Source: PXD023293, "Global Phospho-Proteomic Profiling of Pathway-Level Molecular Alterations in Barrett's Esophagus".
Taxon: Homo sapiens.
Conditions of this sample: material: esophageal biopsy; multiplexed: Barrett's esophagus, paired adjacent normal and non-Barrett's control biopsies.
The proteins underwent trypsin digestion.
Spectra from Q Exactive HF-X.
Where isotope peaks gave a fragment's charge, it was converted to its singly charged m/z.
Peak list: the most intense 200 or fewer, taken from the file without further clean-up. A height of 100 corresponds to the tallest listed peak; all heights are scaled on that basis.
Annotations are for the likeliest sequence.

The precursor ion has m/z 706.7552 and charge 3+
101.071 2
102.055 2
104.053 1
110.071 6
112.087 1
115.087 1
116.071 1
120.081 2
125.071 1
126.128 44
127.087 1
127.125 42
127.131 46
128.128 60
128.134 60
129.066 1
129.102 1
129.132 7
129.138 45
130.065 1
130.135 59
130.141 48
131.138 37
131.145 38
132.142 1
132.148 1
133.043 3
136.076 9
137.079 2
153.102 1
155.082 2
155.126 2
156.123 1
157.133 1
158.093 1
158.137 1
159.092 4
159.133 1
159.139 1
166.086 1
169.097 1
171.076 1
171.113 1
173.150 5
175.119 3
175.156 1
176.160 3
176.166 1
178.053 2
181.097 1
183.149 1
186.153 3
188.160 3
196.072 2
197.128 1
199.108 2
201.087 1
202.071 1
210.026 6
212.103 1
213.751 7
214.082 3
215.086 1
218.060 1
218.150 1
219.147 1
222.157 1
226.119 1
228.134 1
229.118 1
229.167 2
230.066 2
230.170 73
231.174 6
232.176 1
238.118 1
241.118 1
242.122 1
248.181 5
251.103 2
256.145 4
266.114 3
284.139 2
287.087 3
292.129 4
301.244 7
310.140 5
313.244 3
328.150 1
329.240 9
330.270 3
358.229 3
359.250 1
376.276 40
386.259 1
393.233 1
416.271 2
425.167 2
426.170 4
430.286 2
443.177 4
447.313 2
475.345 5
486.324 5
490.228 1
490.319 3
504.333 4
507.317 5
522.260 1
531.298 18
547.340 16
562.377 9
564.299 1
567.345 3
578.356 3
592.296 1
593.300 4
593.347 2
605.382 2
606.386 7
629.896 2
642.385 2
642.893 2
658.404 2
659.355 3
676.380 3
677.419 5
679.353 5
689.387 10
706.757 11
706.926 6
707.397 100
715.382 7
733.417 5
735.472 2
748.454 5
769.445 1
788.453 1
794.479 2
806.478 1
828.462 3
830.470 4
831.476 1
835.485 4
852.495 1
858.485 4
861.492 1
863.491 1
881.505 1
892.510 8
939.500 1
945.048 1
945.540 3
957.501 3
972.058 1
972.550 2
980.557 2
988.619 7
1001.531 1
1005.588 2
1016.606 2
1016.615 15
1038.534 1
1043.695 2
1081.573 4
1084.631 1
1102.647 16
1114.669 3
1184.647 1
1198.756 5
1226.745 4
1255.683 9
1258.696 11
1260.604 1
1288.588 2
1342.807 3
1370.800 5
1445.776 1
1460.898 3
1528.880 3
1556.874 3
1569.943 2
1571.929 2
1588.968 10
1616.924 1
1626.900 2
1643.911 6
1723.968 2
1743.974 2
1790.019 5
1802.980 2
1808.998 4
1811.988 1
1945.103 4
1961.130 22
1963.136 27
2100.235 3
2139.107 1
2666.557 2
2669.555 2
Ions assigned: 376.276 -> y1 +K[TMT6plex]; 475.345 -> y2 +V; 562.377 -> y3 +S; 748.454 -> y4 +W; 835.485 -> y5 +S; 892.510 -> y6 +G; 1005.588 -> y7 +L; 1102.647 -> y8 +P; 794.479 -> y10++ +QK[TMT6plex]; 1790.019 -> y12 +SD; 329.240 -> b1 +[TMT6plex]-V; 416.271 -> b2 +S; 531.298 -> b3 +D; 659.355 -> b4 +Q; 1016.615 -> b5 +K[TMT6plex]; 1226.745 -> b7 +PL; 642.385 -> b8++ +G; 1370.800 -> b9 +S; 1556.874 -> b10 +W; 1643.911 -> b11 +S; 359.250 -> y1-NH3; 1084.631 -> y8-H2O; 1569.943 -> y10-H2O; 1626.900 -> b11-NH3; 863.491 -> b12-NH3++; 301.244 -> a1; 988.619 -> a5; 1198.756 -> a7; 1342.807 -> a9; 1528.880 -> a10; 706.757 -> precursor+++; 101.071 -> Q immonium; 159.092 -> W immonium; 230.170 -> tag ion; 126.128 -> reporter ion; 127.125 -> reporter ion; 127.131 -> reporter ion; 128.128 -> reporter ion; 128.134 -> reporter ion; 129.132 -> reporter ion; 129.138 -> reporter ion; 130.135 -> reporter ion; 130.141 -> reporter ion; 131.138 -> reporter ion; 131.145 -> reporter ion; 132.142 -> reporter ion iso1; 132.148 -> reporter ion iso1; 231.174 -> tag ion iso1; 232.176 -> tag ion iso2; 642.893 -> b8++ iso1
Candidates, best first:
* [TMT6plex]-VSDQK[TMT6plex]PLGSWSVK[TMT6plex] [99%]
Chemical formula: C88[13C]12H163N20[15N]3O26 | Theoretical neutral mass: 2117.2453 Da | Mass error: -0.7 ppm | Cleavages seen: 12 of 12 | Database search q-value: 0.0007 | Organism: Homo sapiens